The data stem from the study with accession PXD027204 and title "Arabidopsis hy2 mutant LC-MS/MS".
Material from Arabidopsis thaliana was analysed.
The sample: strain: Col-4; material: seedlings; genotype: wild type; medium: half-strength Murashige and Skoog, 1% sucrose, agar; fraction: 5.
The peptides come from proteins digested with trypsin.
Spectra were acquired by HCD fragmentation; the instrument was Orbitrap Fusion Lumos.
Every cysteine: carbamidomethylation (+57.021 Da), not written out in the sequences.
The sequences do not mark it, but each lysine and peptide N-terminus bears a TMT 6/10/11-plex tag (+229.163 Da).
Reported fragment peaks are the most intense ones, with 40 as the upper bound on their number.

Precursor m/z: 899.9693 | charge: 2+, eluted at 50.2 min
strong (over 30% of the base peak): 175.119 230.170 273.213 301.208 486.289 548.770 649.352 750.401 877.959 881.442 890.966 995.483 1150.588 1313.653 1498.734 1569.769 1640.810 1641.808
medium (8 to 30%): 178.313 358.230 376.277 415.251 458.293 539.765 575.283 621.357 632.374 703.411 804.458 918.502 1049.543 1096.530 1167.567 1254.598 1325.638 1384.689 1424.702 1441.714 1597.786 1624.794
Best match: AGGAYTMNTASAVTVR
Confidence: 99%
Monoisotopic mass: 1797.9246 Da; Mass error: -0.3 ppm; Share of listed intensity explained: 69%; Bond coverage: 14 of 15; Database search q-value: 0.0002
Peak identities: 230.17 intact tag, 1498.73 y15, 175.12 y1, 750.40 b6, 486.29 b4, 649.35 b5, 301.21 b1, 1150.59 y11, 890.97 parent-H2O 2+, 1313.65 y12, 881.44 b7, 995.48 b8, 273.21 a1, 1049.54 y10, 415.25 b3, 458.29 a4, 918.50 y9, 621.36 a5, 1254.60 b11, 1441.71 y14, 358.23 b2, 1325.64 b12, 1096.53 b9, 1384.69 y13, 1167.57 b10, 804.46 y8, 632.37 y6, 703.41 y7, 1424.70 b13